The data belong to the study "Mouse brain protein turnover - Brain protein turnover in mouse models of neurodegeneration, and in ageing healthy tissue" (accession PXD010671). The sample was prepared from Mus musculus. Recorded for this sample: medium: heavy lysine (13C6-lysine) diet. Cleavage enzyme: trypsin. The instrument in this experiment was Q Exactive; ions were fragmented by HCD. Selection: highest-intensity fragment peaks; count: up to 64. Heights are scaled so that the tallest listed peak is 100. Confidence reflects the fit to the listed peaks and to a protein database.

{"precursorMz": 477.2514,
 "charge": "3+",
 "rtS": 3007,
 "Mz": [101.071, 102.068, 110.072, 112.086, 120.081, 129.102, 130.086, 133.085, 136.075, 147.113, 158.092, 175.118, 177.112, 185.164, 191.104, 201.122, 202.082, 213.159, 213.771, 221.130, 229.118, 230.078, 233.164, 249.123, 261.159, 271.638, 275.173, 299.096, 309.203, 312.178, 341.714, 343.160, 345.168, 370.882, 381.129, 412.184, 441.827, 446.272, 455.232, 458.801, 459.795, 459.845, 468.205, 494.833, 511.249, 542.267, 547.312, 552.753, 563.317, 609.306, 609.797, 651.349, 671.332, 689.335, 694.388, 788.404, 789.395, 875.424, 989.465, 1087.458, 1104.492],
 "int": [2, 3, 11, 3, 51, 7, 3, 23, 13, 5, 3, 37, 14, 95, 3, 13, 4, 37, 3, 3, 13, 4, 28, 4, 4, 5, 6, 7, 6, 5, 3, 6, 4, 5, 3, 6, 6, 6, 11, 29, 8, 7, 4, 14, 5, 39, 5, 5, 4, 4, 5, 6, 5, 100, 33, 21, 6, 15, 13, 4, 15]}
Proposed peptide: IVLDNSVFSE(+14.02)HR
Certainty: 0.90
Runners-up: n/a
Chemical formula: C63H100N18O20
Bond coverage: 10 of 11
Order not shown by the fragments: I1-V2
Ions assigned:
ion	m/z
H immonium	110.072
R-NH3 immonium	112.086
F immonium	120.081
y1-NH3	158.092
y1	175.118
a2	185.164
LD-CO internal	201.122
NS internal	202.082
b2	213.159
LD internal	229.118
DN internal	230.078
y4²⁺	271.638
y2	312.178
LDN internal	343.160
y5²⁺	345.168
y3	455.232
y4	542.267
y9²⁺	552.753
y10²⁺	609.306
y5-H2O	671.332
y5	689.335
y6	788.404
y7	875.424
y8	989.465
y9	1104.492